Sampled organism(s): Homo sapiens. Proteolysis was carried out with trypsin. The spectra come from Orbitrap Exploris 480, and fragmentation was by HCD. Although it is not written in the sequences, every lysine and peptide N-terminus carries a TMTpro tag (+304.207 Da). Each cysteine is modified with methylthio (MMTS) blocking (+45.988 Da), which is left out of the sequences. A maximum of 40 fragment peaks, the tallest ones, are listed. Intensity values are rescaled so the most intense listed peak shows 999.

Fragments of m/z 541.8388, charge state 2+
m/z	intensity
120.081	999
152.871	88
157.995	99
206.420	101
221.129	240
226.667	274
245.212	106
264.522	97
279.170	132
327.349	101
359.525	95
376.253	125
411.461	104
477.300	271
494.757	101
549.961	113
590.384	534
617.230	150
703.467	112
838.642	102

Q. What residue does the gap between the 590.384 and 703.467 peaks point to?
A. The spacing comes out at 113.083. That corresponds to leucine or isoleucine (L/I), residue mass 113.084.

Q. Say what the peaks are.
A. y2 +FL (279.17), b1 +A (376.25), b2 +T (477.30), b3 +L (590.38), b4 +I (703.47), Imm-F (120.08)

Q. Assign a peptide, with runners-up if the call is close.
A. ATLITFL 98%

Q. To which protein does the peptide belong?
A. Cation-independent mannose-6-phosphate receptor (IGF2R, P11717), residues 724 to 730.

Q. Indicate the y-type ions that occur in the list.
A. y2.

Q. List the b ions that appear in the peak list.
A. b1, b2, b3 and b4.

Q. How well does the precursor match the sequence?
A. Calculated m/z: 541.8427; error: -7.1 ppm.